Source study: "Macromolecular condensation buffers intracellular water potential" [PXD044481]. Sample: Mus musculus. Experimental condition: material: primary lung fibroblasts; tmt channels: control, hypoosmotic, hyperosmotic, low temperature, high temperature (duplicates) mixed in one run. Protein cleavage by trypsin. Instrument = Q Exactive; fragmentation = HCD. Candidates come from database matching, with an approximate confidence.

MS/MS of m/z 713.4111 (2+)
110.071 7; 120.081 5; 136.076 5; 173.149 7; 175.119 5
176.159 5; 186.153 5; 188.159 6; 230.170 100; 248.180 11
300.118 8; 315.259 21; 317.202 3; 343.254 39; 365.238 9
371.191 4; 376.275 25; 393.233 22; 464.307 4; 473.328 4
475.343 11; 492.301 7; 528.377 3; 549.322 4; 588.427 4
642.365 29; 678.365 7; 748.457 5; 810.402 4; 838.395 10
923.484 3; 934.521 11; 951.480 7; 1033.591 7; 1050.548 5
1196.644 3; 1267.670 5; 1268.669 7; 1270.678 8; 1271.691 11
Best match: [+229.1629]-YVGEC[+57.0215]IVK[+229.1629]
Estimated confidence: 99%
Mods: a TMT 6/10/11-plex tag on the N-terminus, carbamidomethylation on C5 and a TMT 6/10/11-plex tag on K8; Precursor error: -1.9 ppm; Intensity explained: 56%; Cleavages seen: 7 of 7; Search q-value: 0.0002; Protein match: Transforming acidic coiled-coil-containing protein 3 (Tacc3, Q9JJ11); Organism: Mus musculus; Stretches of unproven order: none
Fragment matches: 136.08 [immonium Y], 230.17 [cleaved tag], 365.24 [a(1)+], 376.28 [y(1)+], 393.23 [b(1)+], 464.31 [a(2)+], 475.34 [y(2)+], 492.30 [b(2)+], 549.32 [b(3)+], 588.43 [y(3)+], 678.37 [b(4)+], 748.46 [y(4)+], 810.40 [a(5)+], 838.40 [b(5)+], 923.48 [a(6)+], 934.52 [y(6)+], 951.48 [b(6)+], 1033.59 [y(7)+], 1050.55 [b(7)+]